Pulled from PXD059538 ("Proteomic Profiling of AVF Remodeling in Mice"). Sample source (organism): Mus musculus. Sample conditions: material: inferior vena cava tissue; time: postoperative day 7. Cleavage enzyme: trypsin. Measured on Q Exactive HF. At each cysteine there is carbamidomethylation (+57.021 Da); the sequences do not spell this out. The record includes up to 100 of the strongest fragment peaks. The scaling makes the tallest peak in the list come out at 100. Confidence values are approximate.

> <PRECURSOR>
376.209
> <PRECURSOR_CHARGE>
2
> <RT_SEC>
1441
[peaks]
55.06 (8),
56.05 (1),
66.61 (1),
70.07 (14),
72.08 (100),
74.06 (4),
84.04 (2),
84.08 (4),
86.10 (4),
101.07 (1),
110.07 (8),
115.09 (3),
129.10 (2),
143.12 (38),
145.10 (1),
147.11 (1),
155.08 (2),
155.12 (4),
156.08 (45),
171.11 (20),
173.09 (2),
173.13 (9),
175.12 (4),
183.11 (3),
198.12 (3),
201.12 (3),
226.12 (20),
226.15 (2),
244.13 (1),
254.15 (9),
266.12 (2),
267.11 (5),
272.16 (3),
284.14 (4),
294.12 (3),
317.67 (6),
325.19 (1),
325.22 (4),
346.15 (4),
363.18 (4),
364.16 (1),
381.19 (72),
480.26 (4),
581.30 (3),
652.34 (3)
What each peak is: 156.08: y1 | 284.14: y2 | 381.19: y3 | 480.26: y4 | 581.30: y5 | 652.34: y6 | 171.11: b2 | 272.16: b3 | 266.12: y2-H2O | 267.11: y2-NH3 | 363.18: y3-H2O | 364.16: y3-NH3 | 317.67: y6-H2O++ | 254.15: b3-H2O | 143.12: a2 | 145.10: AT-CO internal | 155.08: AT-H2O internal | 173.09: AT internal | 173.13: TV-CO internal | 183.11: TV-H2O internal | 198.12: PQ-CO internal | 201.12: TV internal | 226.12: PQ internal | 325.19: VPQ internal | 70.07: Imm-P | 72.08: Imm-V | 74.06: Imm-T | 84.04: Imm-Q-NH3 | 101.07: Imm-Q | 110.07: Imm-H
Proposed peptides:
* VATVPQH (confidence 99%)
Modified residues: none
Formula: C33H54N10O10
Theoretical neutral mass: 750.4024 Da
Intensity explained: 90%
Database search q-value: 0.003
Source protein: Filamin-A (Flna, Q8BTM8)
Species: Mus musculus
Peptide ends: one end was not made by the enzyme
Residues the ladder does not order: none